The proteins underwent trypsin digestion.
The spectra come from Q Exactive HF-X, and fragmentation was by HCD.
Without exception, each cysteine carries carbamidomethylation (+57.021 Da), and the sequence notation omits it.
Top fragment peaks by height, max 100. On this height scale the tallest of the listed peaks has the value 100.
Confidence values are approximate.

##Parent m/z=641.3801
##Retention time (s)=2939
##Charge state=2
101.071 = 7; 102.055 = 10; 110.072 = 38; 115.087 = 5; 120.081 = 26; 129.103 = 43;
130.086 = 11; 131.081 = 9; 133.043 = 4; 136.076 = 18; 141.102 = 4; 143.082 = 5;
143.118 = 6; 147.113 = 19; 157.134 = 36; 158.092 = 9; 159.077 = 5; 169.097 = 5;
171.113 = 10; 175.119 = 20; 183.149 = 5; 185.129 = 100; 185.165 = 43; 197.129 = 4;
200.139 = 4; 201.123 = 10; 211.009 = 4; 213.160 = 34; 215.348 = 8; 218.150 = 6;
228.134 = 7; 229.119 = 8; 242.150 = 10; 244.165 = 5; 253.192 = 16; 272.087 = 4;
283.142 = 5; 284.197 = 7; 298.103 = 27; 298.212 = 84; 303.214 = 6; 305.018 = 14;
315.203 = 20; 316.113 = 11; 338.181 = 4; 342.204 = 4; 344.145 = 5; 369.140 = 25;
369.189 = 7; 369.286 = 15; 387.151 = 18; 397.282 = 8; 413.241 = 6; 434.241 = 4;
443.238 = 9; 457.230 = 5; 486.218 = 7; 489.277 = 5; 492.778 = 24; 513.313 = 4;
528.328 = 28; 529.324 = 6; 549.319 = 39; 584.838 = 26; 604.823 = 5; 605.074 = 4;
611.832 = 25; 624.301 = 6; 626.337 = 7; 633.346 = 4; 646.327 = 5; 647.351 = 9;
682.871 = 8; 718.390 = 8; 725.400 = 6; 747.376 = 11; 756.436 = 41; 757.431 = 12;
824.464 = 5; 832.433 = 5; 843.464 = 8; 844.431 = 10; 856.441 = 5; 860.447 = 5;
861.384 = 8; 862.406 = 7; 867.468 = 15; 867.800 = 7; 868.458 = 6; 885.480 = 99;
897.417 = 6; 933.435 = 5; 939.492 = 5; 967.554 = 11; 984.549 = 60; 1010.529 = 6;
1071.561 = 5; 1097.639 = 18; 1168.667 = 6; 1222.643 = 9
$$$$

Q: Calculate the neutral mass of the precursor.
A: The neutral mass is 1280.746 Da, from (m/z − 1.00728) × 2.

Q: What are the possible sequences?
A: LALVEDLGRPAK
Confidence: 99%

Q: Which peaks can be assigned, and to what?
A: b2 185.129, y8 885.480, b3 298.212, y9 984.549, LV-CO internal 185.165, y1-H2O 129.103, y7 756.436, y10 2+ 549.319, a2 157.134, LV internal 213.160, y5 528.328, y11 2+ 584.838, y9 2+ 492.778, y3 315.203, y1 147.113, y10 1097.639, y8-H2O 867.468, a4 369.286, b9 967.554, y1-NH3 130.086, y2-NH3 201.123, imm E 102.055, LG internal 171.113, b4 397.282, VE internal 229.119, ALV internal 284.197, y8-NH3 868.458, ALVE internal 413.241, y11 1168.667, LG-CO internal 143.118, y2 218.150, PA internal 169.097, VED internal 344.145, LVED internal 457.230, y2-H2O 200.139, y8-H2O 2+ 434.241, LVE internal 342.204, PA-CO internal 141.102

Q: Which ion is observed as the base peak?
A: Identity of m/z 185.129: b2 - the first 2 residues (LA), charge 1+.